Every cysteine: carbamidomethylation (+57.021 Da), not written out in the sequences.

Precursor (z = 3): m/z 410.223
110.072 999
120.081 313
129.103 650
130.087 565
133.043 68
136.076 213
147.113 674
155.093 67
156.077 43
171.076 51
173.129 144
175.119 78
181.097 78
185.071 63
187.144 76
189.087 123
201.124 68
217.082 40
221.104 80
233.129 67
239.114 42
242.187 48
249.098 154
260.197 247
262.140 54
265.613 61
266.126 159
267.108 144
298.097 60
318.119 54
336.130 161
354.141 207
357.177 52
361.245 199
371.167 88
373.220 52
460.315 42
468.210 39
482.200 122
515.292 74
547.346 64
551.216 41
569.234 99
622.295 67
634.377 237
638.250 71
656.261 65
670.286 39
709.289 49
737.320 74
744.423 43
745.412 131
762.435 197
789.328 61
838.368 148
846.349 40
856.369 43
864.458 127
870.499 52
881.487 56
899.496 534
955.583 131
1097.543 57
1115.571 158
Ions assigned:
mz,ion
110.072,immonium H
129.103,y1-H2O
130.087,y1-NH3
147.113,y1
173.129,a2
189.087,int SE-CO
201.124,b2
217.082,int SE
239.114,int EH-CO
242.187,y2-H2O
249.098,int EH-H2O
260.197,y2
266.126,int HQ
267.108,int EH
336.130,int SEH-H2O
354.141,int SEH
361.245,y3
460.315,y4
482.200,int SEHQ
547.346,y5
634.377,y6
744.423,y7-H2O
745.412,y7-NH3
762.435,y7
881.487,y8-H2O
899.496,y8
1115.571,y10
Interpretation: LSEHQSSVTLK (firm)
Modifications: none | Chemical formula: C52H89N15O19 | Backbone bonds with an ion: 10 of 10 | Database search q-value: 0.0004 | Residues whose order the peaks leave open: none

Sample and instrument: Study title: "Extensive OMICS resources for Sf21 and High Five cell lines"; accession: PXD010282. Species in the dataset: Spodoptera frugiperda and Trichoplusia ni. The sample: strain: Sf21; material: cells; extract: tryptic peptides, high pH reversed-phase prefractionated; method: MaxQuant Andromeda peak list, HCD FTMS. Digestion was done with trypsin. Where isotope peaks gave a fragment's charge, it was converted to its singly charged m/z.